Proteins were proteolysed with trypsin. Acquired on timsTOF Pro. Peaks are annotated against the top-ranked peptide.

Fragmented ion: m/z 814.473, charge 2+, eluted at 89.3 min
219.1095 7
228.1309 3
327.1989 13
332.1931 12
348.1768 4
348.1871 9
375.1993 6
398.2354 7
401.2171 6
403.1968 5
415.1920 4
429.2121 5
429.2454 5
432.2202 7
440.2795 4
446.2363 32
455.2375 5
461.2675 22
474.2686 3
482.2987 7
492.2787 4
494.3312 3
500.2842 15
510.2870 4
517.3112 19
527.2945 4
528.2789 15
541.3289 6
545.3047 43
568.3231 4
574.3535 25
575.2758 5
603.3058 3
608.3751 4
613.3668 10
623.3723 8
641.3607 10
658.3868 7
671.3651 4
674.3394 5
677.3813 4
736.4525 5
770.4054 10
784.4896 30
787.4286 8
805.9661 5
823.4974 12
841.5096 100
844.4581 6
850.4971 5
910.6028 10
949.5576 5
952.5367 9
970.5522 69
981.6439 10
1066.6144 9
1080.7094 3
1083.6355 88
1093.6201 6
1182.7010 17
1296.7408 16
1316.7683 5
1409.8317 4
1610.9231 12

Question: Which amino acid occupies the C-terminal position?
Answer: Residue: lysine (K).

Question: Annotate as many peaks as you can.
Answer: 348.1871: y3 +NSK | 461.2675: y4 +L | 574.3535: y5 +L | 784.4896: y7 +PI | 841.5096: y8 +G | 970.5522: y9 +E | 1083.6355: y10 +L | 1182.7010: y11 +V | 1296.7408: y12 +N | 1409.8317: y13 +L | 219.1095: b2 +AF | 332.1931: b3 +L | 446.2363: b4 +N | 545.3047: b5 +V | 658.3868: b6 +L | 787.4286: b7 +E | 844.4581: b8 +G | 823.4974: y8-H2O | 952.5367: y9-H2O | 1066.6144: y10-NH3 | 429.2121: b4-NH3 | 527.2945: b5-H2O | 528.2789: b5-NH3 | 641.3607: b6-NH3 | 770.4054: b7-NH3 | 517.3112: a5 | 805.9661: precursor-NH3++ | 228.1309: internal-LN | 327.1989: internal-LNV | 375.1993: internal-FLN | 474.2686: internal-FLNV

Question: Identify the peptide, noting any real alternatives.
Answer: AFLNVLEGPILLNSK
Probability correct: 0.99

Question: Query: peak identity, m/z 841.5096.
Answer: The peak at m/z 841.5096 is y8: the last 8 residues (GPILLNSK), charge 1+.

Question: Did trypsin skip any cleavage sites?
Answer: Missed sites: 0.

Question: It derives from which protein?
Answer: Amine oxidase (A0A8C9XMT1, Sander lucioperca), residues 283 to 297; the same sequence is also encoded elsewhere (other genes: 5).